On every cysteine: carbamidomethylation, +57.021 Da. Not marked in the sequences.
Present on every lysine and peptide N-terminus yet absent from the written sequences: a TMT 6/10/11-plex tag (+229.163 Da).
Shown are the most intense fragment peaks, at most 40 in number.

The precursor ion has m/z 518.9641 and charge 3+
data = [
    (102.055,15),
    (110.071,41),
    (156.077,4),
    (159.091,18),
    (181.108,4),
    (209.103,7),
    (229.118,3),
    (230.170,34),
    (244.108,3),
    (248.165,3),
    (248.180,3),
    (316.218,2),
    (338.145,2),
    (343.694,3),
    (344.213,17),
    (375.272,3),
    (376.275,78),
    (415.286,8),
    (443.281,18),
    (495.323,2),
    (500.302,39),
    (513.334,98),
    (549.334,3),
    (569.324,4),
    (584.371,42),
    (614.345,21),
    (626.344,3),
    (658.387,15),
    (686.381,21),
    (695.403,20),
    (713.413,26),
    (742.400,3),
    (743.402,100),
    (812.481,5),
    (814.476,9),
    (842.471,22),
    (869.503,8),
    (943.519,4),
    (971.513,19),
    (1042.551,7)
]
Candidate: NVGWGVEAHK 99%
Modified residues: only the fixed ones
Chemical formula: C65[13C]8H113N17[15N]2O18
Calculated monoisotopic mass: 1553.8720 Da
Mass error: -1.0 ppm
Bond coverage: 9 of 9
Order taken from the database: none
Peak assignments: b5+ 743.40, y2+ 513.33, y1+ 376.28, y3+ 584.37, immonium H 110.07, b3+ 500.30, intact tag 230.17, y4+ 713.41, b6+ 842.47, b4+ 686.38, y4-H2O+ 695.40, b7+ 971.51, immonium W 159.09, b2+ 443.28, b1+ 344.21, immonium E 102.06, a4+ 658.39, a6+ 814.48, a2+ 415.29, y6+ 869.50, b8+ 1042.55, internal AH 209.10, y5+ 812.48, a7+ 943.52, internal AH-CO 181.11, internal GW 244.11, internal VE 229.12, internal EAH 338.15, a1+ 316.22, y2-H2O+ 495.32

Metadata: Organism(s): Staphylococcus aureus. The protease used was trypsin. MS instrument: Q Exactive.